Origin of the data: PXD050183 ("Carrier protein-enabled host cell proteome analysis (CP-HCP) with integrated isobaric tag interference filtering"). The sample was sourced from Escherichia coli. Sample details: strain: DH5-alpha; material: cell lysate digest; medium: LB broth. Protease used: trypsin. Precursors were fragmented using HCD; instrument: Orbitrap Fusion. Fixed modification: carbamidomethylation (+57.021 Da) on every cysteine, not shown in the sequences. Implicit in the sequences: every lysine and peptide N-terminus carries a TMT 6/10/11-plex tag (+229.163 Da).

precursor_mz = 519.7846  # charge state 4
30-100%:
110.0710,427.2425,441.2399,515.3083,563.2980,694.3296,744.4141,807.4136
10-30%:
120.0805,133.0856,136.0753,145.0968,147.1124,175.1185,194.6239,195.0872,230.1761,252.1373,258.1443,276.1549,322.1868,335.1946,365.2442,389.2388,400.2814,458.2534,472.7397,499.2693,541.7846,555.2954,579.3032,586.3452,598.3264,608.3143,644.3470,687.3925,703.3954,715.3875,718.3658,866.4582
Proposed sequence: GIDATGHIDYADLEK [99%]
Modified residues: only the fixed ones
Molecular formula: C86[13C]8H148N20[15N]2O30
Mass error: +7.3 ppm
Cleavages seen: 8 of 14
Source protein: Serine hydroxymethyltransferase (glyA, Q8XA55)
Stretches of unproven order: G1-I2, Y10-K15
Matched peaks: 110.07 -> Imm-H, 136.08 -> Imm-Y, 400.28 -> b2, 441.24 -> b7²⁺, 515.31 -> b3, 541.78 -> y7²⁺, 555.30 -> b9²⁺, 586.35 -> b4, 598.33 -> y8²⁺, 687.39 -> b5, 744.41 -> b6